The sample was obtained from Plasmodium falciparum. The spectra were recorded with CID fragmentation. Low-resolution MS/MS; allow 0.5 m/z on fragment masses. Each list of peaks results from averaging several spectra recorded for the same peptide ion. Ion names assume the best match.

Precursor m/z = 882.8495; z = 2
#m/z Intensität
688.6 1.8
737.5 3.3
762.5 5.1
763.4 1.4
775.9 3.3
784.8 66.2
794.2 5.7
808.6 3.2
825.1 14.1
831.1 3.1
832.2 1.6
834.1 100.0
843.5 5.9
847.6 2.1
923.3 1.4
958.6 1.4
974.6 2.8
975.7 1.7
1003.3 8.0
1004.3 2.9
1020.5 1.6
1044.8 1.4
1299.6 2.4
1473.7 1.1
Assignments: 1003.3 [y7] | 1299.6 [y10 +PAK] | 737.5 [y12^2+ +SS] | 762.5 [b7] | 974.6 [b9 +PD] | 808.6 [y6-H3PO4] | 834.1 [prec-H3PO4^2+] | 763.4 [b7 isotope] | 975.7 [b9 isotope] | 1004.3 [y7 isotope]
First choice: YQSSPAKPDS(+79.97)S(+79.97)FYK
Confidence: about even
Not ruled out: YQSSPAKPDSS(+79.97)FY(+79.97)K - less likely; YQSSPAKPDS(+79.97)SFY(+79.97)K - less likely